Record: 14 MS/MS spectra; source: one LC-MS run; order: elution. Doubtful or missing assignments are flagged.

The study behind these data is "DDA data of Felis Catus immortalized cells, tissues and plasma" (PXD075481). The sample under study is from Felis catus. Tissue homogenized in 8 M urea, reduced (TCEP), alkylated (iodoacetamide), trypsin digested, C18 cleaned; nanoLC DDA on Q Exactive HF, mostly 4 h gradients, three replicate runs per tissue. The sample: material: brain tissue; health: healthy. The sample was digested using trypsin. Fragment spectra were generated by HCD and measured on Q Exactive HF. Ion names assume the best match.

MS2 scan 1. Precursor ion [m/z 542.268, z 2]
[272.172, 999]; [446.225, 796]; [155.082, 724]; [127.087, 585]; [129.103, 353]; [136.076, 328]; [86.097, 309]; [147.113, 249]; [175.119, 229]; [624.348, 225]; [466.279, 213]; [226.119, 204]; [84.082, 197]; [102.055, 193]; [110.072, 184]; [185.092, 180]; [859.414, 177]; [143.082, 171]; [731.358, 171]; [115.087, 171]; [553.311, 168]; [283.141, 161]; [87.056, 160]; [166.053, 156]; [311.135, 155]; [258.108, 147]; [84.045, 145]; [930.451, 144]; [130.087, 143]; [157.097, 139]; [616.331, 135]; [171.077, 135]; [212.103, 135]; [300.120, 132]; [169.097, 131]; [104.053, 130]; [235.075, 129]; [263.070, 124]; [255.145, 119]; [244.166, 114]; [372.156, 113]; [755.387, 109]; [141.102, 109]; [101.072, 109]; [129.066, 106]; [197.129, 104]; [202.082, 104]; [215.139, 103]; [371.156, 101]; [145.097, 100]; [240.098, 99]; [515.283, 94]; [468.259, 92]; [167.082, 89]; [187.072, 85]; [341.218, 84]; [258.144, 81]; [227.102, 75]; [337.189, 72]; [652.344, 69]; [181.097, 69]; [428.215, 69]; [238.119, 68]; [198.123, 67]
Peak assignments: 175.12 (y_1 +R) | 272.17 (y_2 +P) | 466.28 (y_4 +PP) | 553.31 (y_5 +S) | 624.35 (y_6 +A) | 755.39 (y_7 +M) | 187.07 (b_2 +EG) | 258.11 (b_3 +A) | 255.15 (y_2-NH3) | 240.10 (b_3-H2O) | 311.14 (b_4-H2O) | 102.06 (a_1) | 84.05 (imm E-H2O) | 104.05 (imm M)
Peptide call: EGAAMASPPPR
ID confidence: 0.99
Source protein: Tankyrase 1-binding protein C-terminal domain-containing protein (TNKS1BP1, A0ABI7YJ91)
Residues: 8-18

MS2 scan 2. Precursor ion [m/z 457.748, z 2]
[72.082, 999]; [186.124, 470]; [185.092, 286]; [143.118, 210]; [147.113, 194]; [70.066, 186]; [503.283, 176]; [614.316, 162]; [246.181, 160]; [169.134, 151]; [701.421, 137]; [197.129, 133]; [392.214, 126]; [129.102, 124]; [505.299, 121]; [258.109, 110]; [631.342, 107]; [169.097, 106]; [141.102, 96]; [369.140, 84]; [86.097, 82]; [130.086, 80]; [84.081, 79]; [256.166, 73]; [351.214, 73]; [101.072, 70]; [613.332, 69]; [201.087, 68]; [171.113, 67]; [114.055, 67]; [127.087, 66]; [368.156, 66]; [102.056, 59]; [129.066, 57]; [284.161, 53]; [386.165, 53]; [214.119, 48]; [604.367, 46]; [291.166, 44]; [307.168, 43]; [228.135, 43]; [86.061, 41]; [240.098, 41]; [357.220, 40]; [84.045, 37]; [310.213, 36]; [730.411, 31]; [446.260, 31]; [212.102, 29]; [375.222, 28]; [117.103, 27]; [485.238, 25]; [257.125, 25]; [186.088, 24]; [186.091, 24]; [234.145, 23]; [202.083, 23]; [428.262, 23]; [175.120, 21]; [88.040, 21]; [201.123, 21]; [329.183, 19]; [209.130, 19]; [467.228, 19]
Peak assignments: 147.11 (y_1 +K) | 246.18 (y_2 +V) | 375.22 (y_3 +E) | 446.26 (y_4 +A) | 503.28 (y_5 +G) | 631.34 (y_6 +Q) | 730.41 (y_7 +V) | 114.06 (b_1 +[Acetyl]-A) | 185.09 (b_2 +A) | 284.16 (b_3 +V) | 129.10 (y_1-H2O) | 130.09 (y_1-NH3) | 613.33 (y_6-H2O) | 614.32 (y_6-NH3) | 307.17 (y_6-H2O^2+) | 86.06 (a_1) | 256.17 (a_3) | 129.07 (GA internal) | 143.12 (AV-CO internal) | 171.11 (AV internal) | 186.09 (QG internal) | 201.09 (AE internal) | 228.14 (VQ internal) | 240.10 (GAE-H2O internal) | 257.13 (QGA internal) | 258.11 (GAE internal) | 386.17 (QGAE internal) | 72.08 (imm V) | 84.05 (imm E-H2O) | 84.08 (imm K-NH3) | 101.07 (imm Q) | 102.06 (imm E)
Peptide call: [Acetyl]-AAVQGAEVK
ID confidence: 0.99
Source protein: Lysine--tRNA ligase (KARS1, A0ABI7WAA2)
Residues: 2-10
Further peaks fit a co-eluting peptide: NVPVITGSK (2+), giving 214.12 (b_2) | 234.15 (y_2) | 291.17 (y_3) | 392.21 (y_4) | 505.30 (y_5) | 604.37 (y_6) | 701.42 (y_7)

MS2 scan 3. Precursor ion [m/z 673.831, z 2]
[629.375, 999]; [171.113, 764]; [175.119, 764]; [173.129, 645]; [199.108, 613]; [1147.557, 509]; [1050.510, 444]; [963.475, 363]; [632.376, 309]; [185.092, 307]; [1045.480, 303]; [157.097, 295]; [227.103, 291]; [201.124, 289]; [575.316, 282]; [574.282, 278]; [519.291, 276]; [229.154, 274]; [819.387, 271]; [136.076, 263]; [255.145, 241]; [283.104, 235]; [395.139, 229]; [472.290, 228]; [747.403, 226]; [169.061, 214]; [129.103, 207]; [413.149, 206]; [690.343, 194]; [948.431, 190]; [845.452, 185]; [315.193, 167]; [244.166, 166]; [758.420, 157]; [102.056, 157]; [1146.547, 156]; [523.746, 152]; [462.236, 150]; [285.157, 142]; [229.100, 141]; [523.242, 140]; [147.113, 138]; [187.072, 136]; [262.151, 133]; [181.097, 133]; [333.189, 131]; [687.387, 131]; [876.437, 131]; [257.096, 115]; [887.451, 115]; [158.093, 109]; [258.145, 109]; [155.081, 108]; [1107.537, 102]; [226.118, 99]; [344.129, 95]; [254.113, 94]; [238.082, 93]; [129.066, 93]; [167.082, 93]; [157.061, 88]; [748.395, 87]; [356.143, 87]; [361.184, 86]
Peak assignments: 175.12 (y_1 +R) | 262.15 (y_2 +S) | 472.29 (y_4 +PI) | 687.39 (y_6 +TN) | 758.42 (y_7 +A) | 887.45 (y_8 +E) | 1146.55 (y_11 +GSD) | 201.12 (b_2 +SL) | 258.15 (b_3 +G) | 158.09 (y_1-NH3) | 173.13 (a_2) | 102.06 (imm E)
Peptide call: SLGSDEATNPISR
ID confidence: 0.98
Source protein: Nuclear FMR1 interacting protein 2 (NUFIP2, A0ABI8AD32)
Residues: 119-131
Further peaks fit a co-eluting peptide: PTPSSEDLSVASR (2+), giving 199.11 (b_2) | 333.19 (y_3) | 519.29 (y_5) | 632.38 (y_6) | 747.40 (y_7) | 963.48 (y_9) | 1050.51 (y_10) | 1147.56 (y_11)

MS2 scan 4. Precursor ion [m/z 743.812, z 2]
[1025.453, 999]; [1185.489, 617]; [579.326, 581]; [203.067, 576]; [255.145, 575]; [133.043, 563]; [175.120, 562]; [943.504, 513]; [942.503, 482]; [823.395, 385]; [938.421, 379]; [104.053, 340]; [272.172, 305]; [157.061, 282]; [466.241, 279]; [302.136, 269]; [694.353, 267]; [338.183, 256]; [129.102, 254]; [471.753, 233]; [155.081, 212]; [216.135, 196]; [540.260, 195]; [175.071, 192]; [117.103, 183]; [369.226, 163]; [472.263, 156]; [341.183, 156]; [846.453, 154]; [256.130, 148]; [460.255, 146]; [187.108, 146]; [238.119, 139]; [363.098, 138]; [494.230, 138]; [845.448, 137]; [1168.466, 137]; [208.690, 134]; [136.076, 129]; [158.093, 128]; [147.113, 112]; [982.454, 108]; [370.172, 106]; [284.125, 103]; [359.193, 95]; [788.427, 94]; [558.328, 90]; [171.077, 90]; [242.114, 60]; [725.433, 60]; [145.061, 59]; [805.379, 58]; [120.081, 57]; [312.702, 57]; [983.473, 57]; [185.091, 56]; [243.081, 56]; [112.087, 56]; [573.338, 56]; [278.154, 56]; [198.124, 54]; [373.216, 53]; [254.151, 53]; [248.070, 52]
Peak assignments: 175.12 (y_1 +R) | 338.18 (y_2 +Y) | 466.24 (y_3 +Q) | 579.33 (y_4 +L) | 694.35 (y_5 +D) | 823.40 (y_6 +E) | 938.42 (y_7 +D) | 1025.45 (y_8 +S) | 1185.49 (y_9 +C[Carbamidomethyl]) | 203.07 (b_2 +SD) | 302.14 (b_3 +V) | 158.09 (y_1-NH3) | 805.38 (y_6-H2O) | 1168.47 (y_9-NH3) | 284.13 (b_3-H2O) | 175.07 (a_2) | 248.07 (C[Carbamidomethyl]S internal) | 363.10 (C[Carbamidomethyl]SD internal) | 112.09 (imm R-NH3) | 133.04 (imm C(cam)) | 136.08 (imm Y)
Peptide call: SDVC[Carbamidomethyl]SDEDLQYR
ID confidence: 0.99
Source protein: enoyl-CoA hydratase (HADHA, A0ABI7XMS2)
Residues: 665-676

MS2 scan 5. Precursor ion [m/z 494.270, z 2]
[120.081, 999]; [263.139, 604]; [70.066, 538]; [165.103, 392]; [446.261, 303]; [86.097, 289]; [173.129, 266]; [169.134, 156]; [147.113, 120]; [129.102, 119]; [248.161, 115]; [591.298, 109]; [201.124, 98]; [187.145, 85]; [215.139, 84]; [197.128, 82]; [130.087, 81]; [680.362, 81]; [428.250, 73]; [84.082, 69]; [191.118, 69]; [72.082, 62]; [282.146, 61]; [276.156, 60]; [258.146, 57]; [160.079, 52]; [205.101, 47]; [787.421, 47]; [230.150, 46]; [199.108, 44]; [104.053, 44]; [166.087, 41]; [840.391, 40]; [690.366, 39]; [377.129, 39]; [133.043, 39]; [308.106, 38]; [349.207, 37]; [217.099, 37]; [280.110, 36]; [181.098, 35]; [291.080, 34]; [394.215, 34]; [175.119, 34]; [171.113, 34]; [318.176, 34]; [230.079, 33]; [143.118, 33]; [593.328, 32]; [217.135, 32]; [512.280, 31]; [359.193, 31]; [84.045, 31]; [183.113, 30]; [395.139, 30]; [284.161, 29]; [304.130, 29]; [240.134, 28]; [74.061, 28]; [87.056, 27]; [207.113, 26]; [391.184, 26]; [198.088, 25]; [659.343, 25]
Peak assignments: 147.11 (y_1 +K) | 276.16 (y_2 +E) | 391.18 (y_3 +D) | 591.30 (y_5 +SL) | 690.37 (y_6 +V) | 787.42 (y_7 +P) | 394.22 (y_7^2+) | 201.12 (b_2 +SI) | 129.10 (y_1-H2O) | 130.09 (y_1-NH3) | 258.15 (y_2-H2O) | 183.11 (b_2-H2O) | 173.13 (a_2) | 284.16 (PVS internal) | 70.07 (imm P) | 72.08 (imm V) | 84.05 (imm E-H2O) | 84.08 (imm K-NH3) | 86.10 (imm L/I)
Peptide call: SIPVSLDEK
ID confidence: 0.99
Source protein: RAVE complex protein Rav1 C-terminal domain-containing protein (DMXL1, A0ABI7Z272)
Residues: 891-899

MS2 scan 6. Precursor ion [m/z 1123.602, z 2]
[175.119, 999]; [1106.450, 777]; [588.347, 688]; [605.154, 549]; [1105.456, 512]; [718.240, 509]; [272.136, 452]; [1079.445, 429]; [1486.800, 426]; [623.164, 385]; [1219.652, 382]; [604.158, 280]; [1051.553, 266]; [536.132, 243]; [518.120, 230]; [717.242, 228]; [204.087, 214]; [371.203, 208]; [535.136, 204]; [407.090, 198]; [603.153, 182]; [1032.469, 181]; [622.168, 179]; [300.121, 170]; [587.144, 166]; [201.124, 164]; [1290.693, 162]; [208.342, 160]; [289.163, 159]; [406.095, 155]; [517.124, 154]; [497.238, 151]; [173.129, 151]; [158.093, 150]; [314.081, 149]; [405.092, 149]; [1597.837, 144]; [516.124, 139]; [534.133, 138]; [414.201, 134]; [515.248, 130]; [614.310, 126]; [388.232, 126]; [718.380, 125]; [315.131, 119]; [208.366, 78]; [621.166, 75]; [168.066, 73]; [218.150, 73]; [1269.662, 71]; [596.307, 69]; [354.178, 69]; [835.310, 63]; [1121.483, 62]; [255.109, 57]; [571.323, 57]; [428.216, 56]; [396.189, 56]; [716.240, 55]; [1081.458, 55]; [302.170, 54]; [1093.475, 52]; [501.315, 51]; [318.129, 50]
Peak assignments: 218.15 (y_2 +AK) | 718.38 (y_7) | 1051.55 (y_10 +PHV) | 1219.65 (y_12 +PA) | 1290.69 (y_13 +A) | 1486.80 (y_15 +PV) | 201.12 (b_2 +TV) | 302.17 (b_3 +T) | 1597.84 (y_16-NH3) | 428.22 (b_5-H2O) | 515.25 (b_6-H2O) | 614.31 (b_7-H2O) | 173.13 (a_2)
Peptide call: TVTSGSVQPVAPAPHVGQTVDAK
ID confidence: 0.90
Source protein: RAB11 family interacting protein 5 (RAB11FIP5, A0ABI7XL84)
Residues: 1222-1244

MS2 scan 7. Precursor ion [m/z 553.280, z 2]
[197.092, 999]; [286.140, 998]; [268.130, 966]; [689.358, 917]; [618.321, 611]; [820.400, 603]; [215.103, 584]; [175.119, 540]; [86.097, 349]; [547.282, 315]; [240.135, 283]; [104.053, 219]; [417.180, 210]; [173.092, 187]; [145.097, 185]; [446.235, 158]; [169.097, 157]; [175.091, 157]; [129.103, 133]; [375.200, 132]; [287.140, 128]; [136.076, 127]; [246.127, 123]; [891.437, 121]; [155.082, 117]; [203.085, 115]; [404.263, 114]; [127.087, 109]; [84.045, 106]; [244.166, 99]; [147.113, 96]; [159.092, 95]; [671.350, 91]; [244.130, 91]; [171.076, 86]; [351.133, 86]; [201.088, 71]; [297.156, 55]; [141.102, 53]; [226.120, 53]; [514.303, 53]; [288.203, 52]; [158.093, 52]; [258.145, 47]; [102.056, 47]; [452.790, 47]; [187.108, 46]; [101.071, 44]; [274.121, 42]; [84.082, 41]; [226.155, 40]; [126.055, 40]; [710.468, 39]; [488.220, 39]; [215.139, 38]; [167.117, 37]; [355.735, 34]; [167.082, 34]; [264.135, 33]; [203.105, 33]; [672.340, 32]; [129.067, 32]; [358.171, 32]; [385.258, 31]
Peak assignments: 175.12 (y_1 +R) | 375.20 (y_3 +AE) | 446.24 (y_4 +A) | 547.28 (y_5 +T) | 618.32 (y_6 +A) | 689.36 (y_7 +A) | 820.40 (y_8 +M) | 891.44 (y_9 +A) | 215.10 (b_2 +[Acetyl]-AT) | 286.14 (b_3 +A) | 417.18 (b_4 +M) | 488.22 (b_5 +A) | 158.09 (y_1-NH3) | 358.17 (y_3-NH3) | 671.35 (y_7-H2O) | 197.09 (b_2-H2O) | 268.13 (b_3-H2O) | 187.11 (a_2) | 258.15 (a_3) | 145.10 (TA-CO internal) | 155.08 (TA-H2O internal) | 173.09 (TA internal) | 175.09 (AM-CO internal) | 201.09 (AE internal) | 203.09 (AM internal) | 226.12 (AAT-H2O internal) | 244.13 (AAT internal) | 274.12 (AMA internal) | 84.05 (imm E-H2O) | 102.06 (imm E) | 104.05 (imm M)
Peptide call: [Acetyl]-ATAMAATAAER
ID confidence: 0.90
Source protein: Protein rogdi homolog (ROGDI, A0ABI7WFC8)
Residues: 2-12

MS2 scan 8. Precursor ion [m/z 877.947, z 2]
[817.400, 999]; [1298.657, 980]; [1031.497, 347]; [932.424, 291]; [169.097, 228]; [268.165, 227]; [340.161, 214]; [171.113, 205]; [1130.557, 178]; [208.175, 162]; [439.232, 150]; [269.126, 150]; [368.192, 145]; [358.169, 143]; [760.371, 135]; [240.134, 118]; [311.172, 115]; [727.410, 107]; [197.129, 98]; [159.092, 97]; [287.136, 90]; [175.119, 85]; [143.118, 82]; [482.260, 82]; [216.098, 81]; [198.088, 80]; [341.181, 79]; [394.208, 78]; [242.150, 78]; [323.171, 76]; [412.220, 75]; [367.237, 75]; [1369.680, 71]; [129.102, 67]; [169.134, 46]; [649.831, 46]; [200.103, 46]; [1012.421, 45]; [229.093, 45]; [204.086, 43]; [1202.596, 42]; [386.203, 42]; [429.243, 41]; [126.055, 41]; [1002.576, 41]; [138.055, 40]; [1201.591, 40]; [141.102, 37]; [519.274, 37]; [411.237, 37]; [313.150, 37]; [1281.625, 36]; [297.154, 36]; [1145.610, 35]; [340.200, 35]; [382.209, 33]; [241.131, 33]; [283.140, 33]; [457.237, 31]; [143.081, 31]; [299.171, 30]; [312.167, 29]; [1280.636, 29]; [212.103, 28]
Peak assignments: 175.12 (y_1 +R) | 519.27 (y_4 +ALC[Carbamidomethyl]) | 760.37 (y_7 +PGS) | 817.40 (y_8 +G) | 932.42 (y_9 +D) | 1031.50 (y_10 +V) | 1130.56 (y_11 +V) | 1201.59 (y_12 +A) | 1298.66 (y_13 +P) | 649.83 (y_13^2+) | 1369.68 (y_14 +A) | 171.11 (b_2 +VA) | 242.15 (b_3 +A) | 299.17 (b_4 +G) | 386.20 (b_5 +S) | 457.24 (b_6 +A) | 1280.64 (y_13-H2O) | 1281.63 (y_13-NH3) | 368.19 (b_5-H2O) | 439.23 (b_6-H2O) | 143.12 (a_2) | 429.24 (a_6) | 141.10 (AP-CO internal) | 143.08 (AA internal) | 169.10 (AP internal) | 198.09 (AGS-H2O internal) | 200.10 (AAG internal) | 212.10 (GPG internal) | 216.10 (AGS internal) | 240.13 (APA internal) | 268.17 (PAV internal) | 287.14 (AAGS internal) | 313.15 (GSAP internal) | 367.24 (PAVV internal) | 482.26 (PAVVD internal) | 1202.60 (y_12 iso1)
Peptide call: VAAGSAPAVVDGPGSALC[Carbamidomethyl]R
ID confidence: 0.99
Source protein: isoleucine--tRNA ligase (IARS1, A0ABI7X2A0)
Residues: 1194-1212

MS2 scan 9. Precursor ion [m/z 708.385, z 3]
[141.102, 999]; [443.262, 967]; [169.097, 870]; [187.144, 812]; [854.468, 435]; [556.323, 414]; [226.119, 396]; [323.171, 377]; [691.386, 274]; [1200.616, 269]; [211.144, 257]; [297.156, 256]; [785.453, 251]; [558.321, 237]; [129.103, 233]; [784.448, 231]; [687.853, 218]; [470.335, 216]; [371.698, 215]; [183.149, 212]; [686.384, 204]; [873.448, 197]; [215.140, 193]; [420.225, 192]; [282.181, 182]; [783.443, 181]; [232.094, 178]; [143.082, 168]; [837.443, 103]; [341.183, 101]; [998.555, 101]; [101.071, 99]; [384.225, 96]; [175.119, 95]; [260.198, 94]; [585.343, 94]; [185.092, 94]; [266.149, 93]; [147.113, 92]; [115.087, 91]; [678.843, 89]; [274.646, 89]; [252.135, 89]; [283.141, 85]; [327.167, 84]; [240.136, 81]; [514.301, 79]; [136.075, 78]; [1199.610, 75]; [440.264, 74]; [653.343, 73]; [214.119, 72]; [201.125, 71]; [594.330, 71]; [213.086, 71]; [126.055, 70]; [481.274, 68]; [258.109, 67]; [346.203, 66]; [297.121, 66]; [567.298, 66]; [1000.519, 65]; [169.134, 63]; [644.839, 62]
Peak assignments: 175.12 (y_1 +R) | 594.33 (y_6) | 691.39 (y_7 +P) | 346.20 (y_7^2+) | 226.12 (b_2 +QP) | 873.45 (y_9-NH3) | 101.07 (a_1)
Peptide call: QPQPPPPPPPVTAQPPPGAPR
ID confidence: 0.60

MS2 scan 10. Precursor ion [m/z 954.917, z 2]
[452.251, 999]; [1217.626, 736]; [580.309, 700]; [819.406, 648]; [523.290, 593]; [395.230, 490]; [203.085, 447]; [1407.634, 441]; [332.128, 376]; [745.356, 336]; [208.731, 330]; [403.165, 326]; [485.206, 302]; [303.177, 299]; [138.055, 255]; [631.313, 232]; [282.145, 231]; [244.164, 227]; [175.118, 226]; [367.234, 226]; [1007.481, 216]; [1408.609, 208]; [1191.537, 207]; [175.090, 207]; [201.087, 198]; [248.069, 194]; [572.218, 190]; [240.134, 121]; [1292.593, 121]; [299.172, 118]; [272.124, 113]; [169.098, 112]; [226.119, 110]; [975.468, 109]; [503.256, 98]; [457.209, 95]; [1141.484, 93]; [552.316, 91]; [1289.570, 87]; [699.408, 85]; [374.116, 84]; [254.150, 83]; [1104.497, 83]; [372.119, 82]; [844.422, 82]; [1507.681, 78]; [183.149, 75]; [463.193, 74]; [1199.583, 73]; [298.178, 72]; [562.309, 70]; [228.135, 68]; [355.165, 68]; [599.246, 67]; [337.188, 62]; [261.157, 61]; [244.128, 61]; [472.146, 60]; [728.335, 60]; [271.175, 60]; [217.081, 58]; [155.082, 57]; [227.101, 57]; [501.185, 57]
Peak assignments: 175.12 (y_1 +R) | 303.18 (y_2 +Q) | 503.26 (y_4 +AE) | 631.31 (y_6 +GA) | 745.36 (y_7 +N) | 844.42 (y_8 +V) | 975.47 (y_9 +M) | 1104.50 (y_10 +E) | 1191.54 (y_11 +S) | 1292.59 (y_12 +T) | 1407.63 (y_13 +D) | 203.09 (b_2 +MA) | 332.13 (b_3 +E) | 403.17 (b_4 +A) | 728.34 (y_7-NH3) | 599.25 (b_6-H2O) | 175.09 (a_2) | 272.12 (AEA internal)
Peptide call: MAEAVDTSEMVNGAAEQR
ID confidence: 0.99
Source protein: Spectrin beta chain (SPTBN1, A0ABI7VQT8)
Residues: 2143-2160

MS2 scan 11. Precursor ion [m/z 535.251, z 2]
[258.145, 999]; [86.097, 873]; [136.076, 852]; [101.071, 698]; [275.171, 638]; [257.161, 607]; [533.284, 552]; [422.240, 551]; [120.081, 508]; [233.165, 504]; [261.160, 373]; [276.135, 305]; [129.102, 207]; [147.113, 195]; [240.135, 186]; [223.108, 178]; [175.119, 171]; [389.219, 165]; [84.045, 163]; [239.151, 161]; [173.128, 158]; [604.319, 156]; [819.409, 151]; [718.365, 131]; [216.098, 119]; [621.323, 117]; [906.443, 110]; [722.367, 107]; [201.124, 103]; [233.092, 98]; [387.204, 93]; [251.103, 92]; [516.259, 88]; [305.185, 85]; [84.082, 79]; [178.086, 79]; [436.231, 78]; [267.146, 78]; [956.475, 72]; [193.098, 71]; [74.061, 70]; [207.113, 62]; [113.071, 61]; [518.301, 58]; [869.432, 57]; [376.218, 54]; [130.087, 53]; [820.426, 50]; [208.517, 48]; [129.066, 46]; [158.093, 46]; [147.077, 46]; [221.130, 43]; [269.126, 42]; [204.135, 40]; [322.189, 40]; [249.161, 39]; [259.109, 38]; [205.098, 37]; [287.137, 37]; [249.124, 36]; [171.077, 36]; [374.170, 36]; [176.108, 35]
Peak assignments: 175.12 (y_1 +R) | 322.19 (y_2 +F) | 436.23 (y_4 +GG) | 533.28 (y_5 +P) | 267.15 (y_5^2+) | 604.32 (y_6 +A) | 718.37 (y_7 +N) | 819.41 (y_8 +T) | 906.44 (y_9 +S) | 251.10 (b_2 +YS) | 158.09 (y_1-NH3) | 516.26 (y_5-NH3) | 233.09 (b_2-H2O) | 223.11 (a_2) | 269.13 (TNA-H2O internal) | 287.14 (TNA internal) | 374.17 (STNA internal) | 74.06 (imm T) | 120.08 (imm F) | 136.08 (imm Y)
Peptide call: YSTNAPGGFR
ID confidence: 0.90
Source protein: Synaptopodin (SYNPO, A0ABI7YHV3)
Residues: 768-777
Further peaks fit a co-eluting peptide: ISFTGSTATGK (2+), giving 147.11 (y_1) | 201.12 (b_2) | 204.14 (y_2) | 376.22 (y_4) | 621.32 (y_7) | 722.37 (y_8) | 869.43 (y_9) | 956.48 (y_10)

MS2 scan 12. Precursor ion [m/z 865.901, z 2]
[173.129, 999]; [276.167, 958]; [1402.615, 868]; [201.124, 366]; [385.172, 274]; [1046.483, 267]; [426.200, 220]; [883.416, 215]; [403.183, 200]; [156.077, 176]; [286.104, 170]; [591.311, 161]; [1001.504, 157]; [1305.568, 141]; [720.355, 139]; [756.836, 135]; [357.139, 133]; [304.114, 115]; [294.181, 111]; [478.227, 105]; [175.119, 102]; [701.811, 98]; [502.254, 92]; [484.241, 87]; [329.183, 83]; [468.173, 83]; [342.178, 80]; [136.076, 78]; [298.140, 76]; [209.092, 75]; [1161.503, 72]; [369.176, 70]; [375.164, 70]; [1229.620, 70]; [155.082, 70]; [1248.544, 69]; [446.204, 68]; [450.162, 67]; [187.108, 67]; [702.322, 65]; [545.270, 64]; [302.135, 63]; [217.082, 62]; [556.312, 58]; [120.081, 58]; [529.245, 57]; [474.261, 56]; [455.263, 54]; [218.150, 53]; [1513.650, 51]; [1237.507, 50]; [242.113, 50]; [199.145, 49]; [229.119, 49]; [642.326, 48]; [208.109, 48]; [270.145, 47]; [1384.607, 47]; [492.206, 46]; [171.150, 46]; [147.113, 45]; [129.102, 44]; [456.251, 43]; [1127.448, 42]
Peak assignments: 175.12 (y_1 +R) | 276.17 (y_2 +T) | 478.23 (y_4 +SD) | 591.31 (y_5 +L) | 720.36 (y_6 +E) | 883.42 (y_7 +Y) | 1046.48 (y_8 +Y) | 1161.50 (y_9 +D) | 1248.54 (y_10 +S) | 1305.57 (y_11 +G) | 1402.62 (y_12 +P) | 701.81 (y_12^2+) | 201.12 (b_2 +SI) | 329.18 (b_3 +Q) | 1384.61 (y_12-H2O) | 1513.65 (y_13-NH3) | 756.84 (y_13-H2O^2+) | 173.13 (a_2) | 155.08 (PG internal) | 217.08 (DT internal) | 242.11 (PGS internal) | 286.10 (SDT-H2O internal) | 304.11 (SDT internal) | 357.14 (PGSD internal) | 136.08 (imm Y)
Peptide call: SIQPGSDYYELSDTR
ID confidence: 0.99
Source protein: Microtubule-associated protein (MAP2, A0ABI7YUH5)
Residues: 751-765

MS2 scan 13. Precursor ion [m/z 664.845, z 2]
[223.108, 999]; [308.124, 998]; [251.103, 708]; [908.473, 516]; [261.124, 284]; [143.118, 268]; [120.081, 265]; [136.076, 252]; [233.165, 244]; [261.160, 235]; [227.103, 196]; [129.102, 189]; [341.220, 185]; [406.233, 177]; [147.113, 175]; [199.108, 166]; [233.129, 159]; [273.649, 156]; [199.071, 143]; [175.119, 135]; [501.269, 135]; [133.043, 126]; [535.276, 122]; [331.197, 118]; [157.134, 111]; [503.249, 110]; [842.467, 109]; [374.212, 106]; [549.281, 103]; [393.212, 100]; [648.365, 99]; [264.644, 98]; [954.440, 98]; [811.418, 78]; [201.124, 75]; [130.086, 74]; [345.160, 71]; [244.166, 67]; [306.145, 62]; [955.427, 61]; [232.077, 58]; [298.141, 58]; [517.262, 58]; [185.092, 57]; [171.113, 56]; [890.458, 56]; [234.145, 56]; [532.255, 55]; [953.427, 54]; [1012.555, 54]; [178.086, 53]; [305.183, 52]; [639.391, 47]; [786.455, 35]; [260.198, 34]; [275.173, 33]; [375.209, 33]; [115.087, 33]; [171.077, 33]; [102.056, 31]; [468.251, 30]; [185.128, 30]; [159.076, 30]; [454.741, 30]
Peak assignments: 147.11 (y_1 +K) | 275.17 (y_3 +AG) | 501.27 (y_5 +PE) | 185.13 (b_2 +AI) | 345.16 (b_3 +C[Carbamidomethyl]) | 129.10 (y_1-H2O) | 130.09 (y_1-NH3) | 157.13 (a_2) | 102.06 (imm E) | 133.04 (imm C(cam))
Peptide call: AIC[Carbamidomethyl]ALDLAPEAGK
ID confidence: 0.90
Source protein: WD repeat-containing protein 54 beta-propeller domain-containing protein (WDR54, A0ABI7YEN1)
Residues: 288-300

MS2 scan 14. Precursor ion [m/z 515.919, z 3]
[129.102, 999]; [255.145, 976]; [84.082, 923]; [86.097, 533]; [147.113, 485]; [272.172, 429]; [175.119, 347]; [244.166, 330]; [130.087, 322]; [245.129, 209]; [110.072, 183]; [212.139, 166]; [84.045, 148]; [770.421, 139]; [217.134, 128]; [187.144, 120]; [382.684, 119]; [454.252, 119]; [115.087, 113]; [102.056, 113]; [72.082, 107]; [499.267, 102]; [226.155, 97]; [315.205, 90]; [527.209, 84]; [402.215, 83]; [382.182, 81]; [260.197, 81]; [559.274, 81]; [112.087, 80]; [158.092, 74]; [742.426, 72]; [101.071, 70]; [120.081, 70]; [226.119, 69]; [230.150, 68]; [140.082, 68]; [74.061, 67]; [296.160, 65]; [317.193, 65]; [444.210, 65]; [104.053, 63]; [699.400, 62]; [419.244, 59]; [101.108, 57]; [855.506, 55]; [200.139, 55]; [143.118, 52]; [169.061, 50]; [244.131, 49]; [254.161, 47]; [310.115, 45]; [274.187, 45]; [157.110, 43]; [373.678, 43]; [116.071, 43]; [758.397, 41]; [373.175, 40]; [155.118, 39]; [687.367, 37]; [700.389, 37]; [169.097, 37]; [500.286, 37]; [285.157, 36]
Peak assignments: 147.11 (y_1 +K) | 74.06 (y_1^2+) | 244.17 (y_2 +P) | 315.21 (y_3 +A) | 559.27 (y_5 +ED) | 687.37 (y_6 +K) | 758.40 (y_7 +A) | 129.10 (y_1-H2O) | 130.09 (y_1-NH3) | 226.16 (y_2-H2O) | 169.06 (b_2-H2O) | 527.21 (b_5-H2O) | 102.06 (a_1) | 84.05 (imm E-H2O) | 84.08 (imm K-NH3) | 101.11 (imm K)
Peptide call: EGDKDTAAAKEDAPK
ID confidence: 0.90
Source protein: Brain abundant membrane attached signal protein 1 (BASP1, A0ABI7YMM6)
Residues: 94-108